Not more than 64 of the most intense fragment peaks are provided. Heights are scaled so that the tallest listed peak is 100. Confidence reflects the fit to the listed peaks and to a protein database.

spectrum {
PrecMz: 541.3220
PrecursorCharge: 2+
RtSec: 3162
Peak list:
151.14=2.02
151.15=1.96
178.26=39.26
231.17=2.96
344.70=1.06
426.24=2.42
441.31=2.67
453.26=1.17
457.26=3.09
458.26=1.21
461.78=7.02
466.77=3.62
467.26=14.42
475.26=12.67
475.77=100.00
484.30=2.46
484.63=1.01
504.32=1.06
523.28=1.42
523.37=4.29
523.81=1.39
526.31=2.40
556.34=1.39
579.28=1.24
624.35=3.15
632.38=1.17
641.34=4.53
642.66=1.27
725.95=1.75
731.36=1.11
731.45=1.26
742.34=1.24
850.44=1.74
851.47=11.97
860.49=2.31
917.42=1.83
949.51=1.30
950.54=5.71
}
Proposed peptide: RQLQDPLVI (confidence 0.55) or SRKPGDPLVI (confidence 0.45)
The fragments do not clearly separate these candidates.
Precursor neutral mass: 1080.629 Da
Assignments (top candidate): [(475.77, "b8++"), (467.26, "b8-NH3++"), (851.47, "b7"), (950.54, "b8"), (641.34, "b5"), (466.77, "b8-H2O++"), (231.17, "y2"), (441.31, "y4"), (426.24, "b7++"), (526.31, "b4"), (556.34, "y5")]
Looks chimeric with: KVLYQVEGF, 2+, precursor 541.80. Ions: b4 504.32, y5 579.28, b5 632.38, b6 731.45, y6 742.34, b7 860.49

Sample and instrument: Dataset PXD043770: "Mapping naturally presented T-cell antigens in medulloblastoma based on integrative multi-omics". Source organism: Homo sapiens. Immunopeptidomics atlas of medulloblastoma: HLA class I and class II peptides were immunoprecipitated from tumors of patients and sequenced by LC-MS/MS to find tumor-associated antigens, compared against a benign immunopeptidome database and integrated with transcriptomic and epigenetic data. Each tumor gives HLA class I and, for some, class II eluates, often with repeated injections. Recorded for this sample: material: brain tumor tissue; clinical group: medulloblastoma; extract: HLA class I immunoprecipitation (W6/32). The peptides were not produced by a protease digestion step. Peptides were fragmented with CID and the spectra were recorded on Orbitrap Fusion Lumos.